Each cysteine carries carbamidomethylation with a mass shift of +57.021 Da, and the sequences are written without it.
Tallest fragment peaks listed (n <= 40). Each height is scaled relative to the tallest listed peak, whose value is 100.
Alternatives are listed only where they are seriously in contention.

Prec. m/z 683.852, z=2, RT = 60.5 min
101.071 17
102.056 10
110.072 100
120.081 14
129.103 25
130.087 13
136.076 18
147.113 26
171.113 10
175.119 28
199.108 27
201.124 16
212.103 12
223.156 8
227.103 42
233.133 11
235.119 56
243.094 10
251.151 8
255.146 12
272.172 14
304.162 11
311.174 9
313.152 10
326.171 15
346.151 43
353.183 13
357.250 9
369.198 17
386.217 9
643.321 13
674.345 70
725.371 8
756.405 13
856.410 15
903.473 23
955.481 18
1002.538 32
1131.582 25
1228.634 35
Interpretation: TPNVVMIQDGHR [high, 95%]
Mods: none
Elemental formula: C57H95N19O18S
Explained intensity: 30%
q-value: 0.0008
Source protein: Hypoxia up-regulated protein 1 (CELE_T24H7.2, Q22758)
Protein positions: 59-70
Precursor neutral mass: 1365.689 Da
Stretches of unproven order: T1-P2, I7-D9, G10-H11
Marked peaks:
101.071 17 immonium Q
102.056 10 unassigned
110.072 100 immonium H
120.081 14 unassigned
129.103 25 unassigned
130.087 13 unassigned
136.076 18 unassigned
147.113 26 unassigned
171.113 10 a2+
175.119 28 y1+
199.108 27 b2+
201.124 16 unassigned
212.103 12 unassigned
223.156 8 unassigned
227.103 42 unassigned
233.133 11 unassigned
235.119 56 unassigned
243.094 10 unassigned
251.151 8 unassigned
255.146 12 unassigned
272.172 14 unassigned
304.162 11 unassigned
311.174 9 internal PNV
313.152 10 b3+
326.171 15 unassigned
346.151 43 unassigned
353.183 13 unassigned
357.250 9 unassigned
369.198 17 y3+
386.217 9 unassigned
643.321 13 unassigned
674.345 70 unassigned
725.371 8 y6+
756.405 13 unassigned
856.410 15 y7+
903.473 23 unassigned
955.481 18 y8+
1002.538 32 unassigned
1131.582 25 unassigned
1228.634 35 unassigned
Likely interfering peptide: HPEVFLQENPR, charge 2, m/z 683.35; its peaks: 235.119 = b2+, 272.172 = y2+, 386.217 = y3+, 643.321 = y5+, 756.405 = y6+, 903.473 = y7+, 1002.538 = y8+, 1131.582 = y9+, 1228.634 = y10+

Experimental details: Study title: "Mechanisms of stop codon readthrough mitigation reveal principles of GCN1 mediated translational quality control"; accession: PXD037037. The study covers Caenorhabditis elegans and Homo sapiens. The digesting enzyme was trypsin. Note that the data were acquired on Q Exactive HF with HCD fragmentation.